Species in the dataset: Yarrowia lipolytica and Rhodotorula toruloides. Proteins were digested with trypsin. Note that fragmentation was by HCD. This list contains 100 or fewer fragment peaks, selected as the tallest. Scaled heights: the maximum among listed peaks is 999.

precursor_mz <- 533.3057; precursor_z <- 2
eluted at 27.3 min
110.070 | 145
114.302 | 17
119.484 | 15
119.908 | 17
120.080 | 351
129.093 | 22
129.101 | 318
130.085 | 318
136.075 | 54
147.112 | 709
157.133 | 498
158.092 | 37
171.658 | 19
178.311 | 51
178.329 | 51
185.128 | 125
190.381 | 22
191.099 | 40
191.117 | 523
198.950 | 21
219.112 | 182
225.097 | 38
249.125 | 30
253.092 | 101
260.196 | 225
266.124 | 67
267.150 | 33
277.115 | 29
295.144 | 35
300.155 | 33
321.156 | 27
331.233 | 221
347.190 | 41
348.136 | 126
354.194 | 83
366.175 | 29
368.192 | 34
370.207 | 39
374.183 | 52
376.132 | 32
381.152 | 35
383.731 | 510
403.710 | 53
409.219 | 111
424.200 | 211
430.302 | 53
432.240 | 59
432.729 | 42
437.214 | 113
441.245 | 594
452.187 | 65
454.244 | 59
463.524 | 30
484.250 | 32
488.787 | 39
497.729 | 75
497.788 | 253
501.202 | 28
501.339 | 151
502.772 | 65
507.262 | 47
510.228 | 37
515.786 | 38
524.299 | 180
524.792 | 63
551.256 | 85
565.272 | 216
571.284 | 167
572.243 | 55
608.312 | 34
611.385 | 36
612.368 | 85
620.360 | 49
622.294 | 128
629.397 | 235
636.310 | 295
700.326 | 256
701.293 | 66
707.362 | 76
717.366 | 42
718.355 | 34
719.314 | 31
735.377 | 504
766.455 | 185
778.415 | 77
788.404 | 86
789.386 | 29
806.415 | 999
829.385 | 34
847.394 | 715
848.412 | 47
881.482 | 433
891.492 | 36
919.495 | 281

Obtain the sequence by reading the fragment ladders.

The precursor is at m/z 533.3057, its charge is 2+, and its neutral mass is 1064.597 Da.

From a start of water plus a proton (19.018), the y ions read from the C-terminal end:
y1 147.112: +128.094 = K
y2 260.196: +113.084 = L/I
y3 331.233: +71.037 = A
y4 430.302: +99.069 = V
y5 501.339: +71.037 = A
y6 629.397: +128.058 = Q
y7 766.455: +137.058 = H
y8 881.482: +115.027 = D
Subtracting the last y ion from MH+: 184.12 = a gap that may be A + L/I (this step gives no order)

b ions in order from the N-terminus, measured from a proton (1.007):
b2 185.128: +184.121 = a gap that may be A + L/I (this step gives no order)
b3 300.155: +115.027 = D
b4 437.214: +137.059 = H
b5 565.272: +128.058 = Q
b6 636.310: +71.038 = A
b7 735.377: +99.067 = V
b8 806.415: +71.038 = A
b9 919.495: +113.080 = L/I
(MH+ - H2O) less the final b ion: 128.10 = K

These steps get as far as [gap 184.121]DHQAVALK, leaving the gaps open. Mass does not tell L from I, so L stands for either.

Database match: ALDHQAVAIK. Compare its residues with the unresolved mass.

AL weighs 184.121, for the gap of 184.121.
The whole peptide comes to 1064.598 Da, against 1064.597 measured.

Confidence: confident, 99%
Fragment matches: {"b8": 806.415, "y1": 147.112, "y8(2+)": 441.245, "y7(2+)": 383.731, "b7": 735.377, "a2": 157.133, "y8": 881.482, "y1-H2O": 129.101, "y1-NH3": 130.085, "b6": 636.310, "b9": 919.495, "y9(2+)": 497.788, "y6": 629.397, "y2": 260.196, "y3": 331.233, "b5": 565.272, "y7": 766.455, "precursor-H2O(2+)": 524.299, "y5": 501.339, "H immonium": 110.070, "b2": 185.128, "b4": 437.214, "a4": 409.219, "int(DH)": 253.092, "b8-H2O": 788.404, "y6-NH3": 612.368, "a8": 778.415, "int(HQ)": 266.124, "int(DHQA)": 452.187, "precursor-NH3(2+)": 524.792, "y8-H2O(2+)": 432.240, "b8(2+)": 403.710, "y4": 430.302, "y8-NH3(2+)": 432.729, "b7-H2O": 717.366, "y9-H2O(2+)": 488.787, "int(QAVA)": 370.207, "int(DH-CO)": 225.097, "int(DHQ)": 381.152, "b7-NH3": 718.355, "a6": 608.312, "b7(2+)": 368.192, "b3": 300.155, "b8-NH3": 789.386, "int(LDH)": 366.175}